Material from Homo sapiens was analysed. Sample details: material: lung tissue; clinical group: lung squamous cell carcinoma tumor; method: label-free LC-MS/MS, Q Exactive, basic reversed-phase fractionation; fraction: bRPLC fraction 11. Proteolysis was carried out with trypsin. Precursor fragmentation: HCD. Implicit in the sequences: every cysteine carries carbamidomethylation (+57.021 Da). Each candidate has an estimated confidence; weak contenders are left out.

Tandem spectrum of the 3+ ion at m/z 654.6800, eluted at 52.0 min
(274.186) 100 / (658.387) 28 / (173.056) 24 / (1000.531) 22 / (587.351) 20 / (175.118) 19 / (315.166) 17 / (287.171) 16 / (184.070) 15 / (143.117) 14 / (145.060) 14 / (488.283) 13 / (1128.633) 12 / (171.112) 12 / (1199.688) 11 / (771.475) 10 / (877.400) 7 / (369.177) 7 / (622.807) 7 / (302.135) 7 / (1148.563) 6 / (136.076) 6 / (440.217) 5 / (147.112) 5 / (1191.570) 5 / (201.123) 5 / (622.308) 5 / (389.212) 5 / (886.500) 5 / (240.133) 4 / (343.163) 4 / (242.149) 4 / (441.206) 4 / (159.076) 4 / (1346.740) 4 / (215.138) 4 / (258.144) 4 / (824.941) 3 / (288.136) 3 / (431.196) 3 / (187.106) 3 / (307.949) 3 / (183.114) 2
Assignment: [+43.0058]-TGISDVFAKNDLAVVDVR
Confidence: confident
Mods: carbamylation on the N-terminus; Chemical formula: C85H140N24O29; Mass error: -1.9 ppm; Intensity explained: 78%; From protein: Nucleolin (NCL, P19338); Residues: 325-342; Organism: Homo sapiens; Observed mass: 1961.018 Da; Residues the ladder does not order: G2-I3, S4-V6
Fragment assignments:
175.12 → y1+
274.19 → y2+
389.21 → y3+
488.28 → y4+
587.35 → y5+
658.39 → y6+
771.48 → y7+
886.50 → y8+
1000.53 → y9+
1128.63 → y10+
1199.69 → y11+
1346.74 → y12+
145.06 → b1+
315.17 → b3+
1191.57 → b11+
184.07 → b2-H2O+
287.17 → a3+
143.12 → int(GI-CO)
171.11 → int(GI)
183.11 → int(IS-H2O)
201.12 → int(IS)
240.13 → int(GIS-H2O)
258.14 → int(GIS)
302.14 → int(SDV)
343.16 → int(NDL)